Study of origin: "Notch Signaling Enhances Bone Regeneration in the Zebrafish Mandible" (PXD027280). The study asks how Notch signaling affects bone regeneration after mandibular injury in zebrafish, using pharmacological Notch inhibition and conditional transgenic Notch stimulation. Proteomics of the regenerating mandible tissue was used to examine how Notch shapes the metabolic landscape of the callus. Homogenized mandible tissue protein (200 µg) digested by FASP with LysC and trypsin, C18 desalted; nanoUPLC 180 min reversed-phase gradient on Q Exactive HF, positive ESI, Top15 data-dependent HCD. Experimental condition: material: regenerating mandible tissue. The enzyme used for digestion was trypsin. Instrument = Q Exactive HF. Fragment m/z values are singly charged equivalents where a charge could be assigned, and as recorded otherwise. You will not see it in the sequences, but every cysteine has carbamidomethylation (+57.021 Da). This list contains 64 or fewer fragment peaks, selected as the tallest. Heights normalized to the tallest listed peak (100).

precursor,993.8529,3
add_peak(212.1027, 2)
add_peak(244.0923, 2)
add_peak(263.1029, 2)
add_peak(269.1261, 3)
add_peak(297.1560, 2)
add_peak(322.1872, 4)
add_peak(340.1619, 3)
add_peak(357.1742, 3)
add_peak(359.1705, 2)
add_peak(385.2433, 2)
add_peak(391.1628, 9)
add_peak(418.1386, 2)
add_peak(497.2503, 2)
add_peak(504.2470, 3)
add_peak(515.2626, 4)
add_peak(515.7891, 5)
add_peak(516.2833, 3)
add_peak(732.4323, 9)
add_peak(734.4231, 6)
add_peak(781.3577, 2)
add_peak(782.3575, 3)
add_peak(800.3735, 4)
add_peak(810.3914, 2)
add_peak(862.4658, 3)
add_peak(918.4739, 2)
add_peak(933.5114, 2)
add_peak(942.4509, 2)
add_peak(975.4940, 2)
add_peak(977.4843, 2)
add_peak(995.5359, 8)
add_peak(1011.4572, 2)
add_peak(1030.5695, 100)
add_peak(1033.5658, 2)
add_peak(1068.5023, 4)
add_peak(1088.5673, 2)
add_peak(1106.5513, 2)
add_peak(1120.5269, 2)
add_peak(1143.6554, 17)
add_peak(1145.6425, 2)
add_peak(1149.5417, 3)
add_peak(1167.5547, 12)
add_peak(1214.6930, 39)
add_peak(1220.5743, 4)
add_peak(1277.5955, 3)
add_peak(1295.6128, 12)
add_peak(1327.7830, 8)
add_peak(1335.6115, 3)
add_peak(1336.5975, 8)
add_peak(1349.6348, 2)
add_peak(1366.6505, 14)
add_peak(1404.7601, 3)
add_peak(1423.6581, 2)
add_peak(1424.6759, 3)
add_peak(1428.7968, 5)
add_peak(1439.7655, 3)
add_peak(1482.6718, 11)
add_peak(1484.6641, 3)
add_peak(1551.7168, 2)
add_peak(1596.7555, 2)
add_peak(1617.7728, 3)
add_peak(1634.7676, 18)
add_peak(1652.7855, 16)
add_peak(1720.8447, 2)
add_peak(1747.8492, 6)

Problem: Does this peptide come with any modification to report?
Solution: No modifications to list.

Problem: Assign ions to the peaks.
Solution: 212.1027 is b3; 269.1261 is int. GGGP; 297.1560 is int. PAQ; 322.1872 is y2; 359.1705 is b4; 497.2503 is b6-H2O; 515.2626 is b6; 515.7891 is y9++; 734.4231 is y6; 782.3575 is b11-H2O; 800.3735 is b11; 862.4658 is y7; 933.5114 is y8; 1011.4572 is b14; 1030.5695 is y9; 1033.5658 is y21-NH3++; 1068.5023 is b15; 1143.6554 is y10; 1149.5417 is b16-H2O; 1167.5547 is b16; 1214.6930 is y11; 1277.5955 is b17-H2O; 1295.6128 is b17; 1327.7830 is y12; 1349.6348 is b18-NH3; 1366.6505 is b18; 1423.6581 is b19; 1428.7968 is y13; 1551.7168 is b20; 1634.7676 is b21-H2O; 1652.7855 is b21; 1747.8492 is b22-H2O

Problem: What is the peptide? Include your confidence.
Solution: GPGFGVGGGGGPGGGVQAGQTIALPAQGLIEFR - firm

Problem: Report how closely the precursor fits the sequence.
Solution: The computed m/z is 993.8527; the error is therefore +0.2 ppm.

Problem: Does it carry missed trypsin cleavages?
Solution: There are none.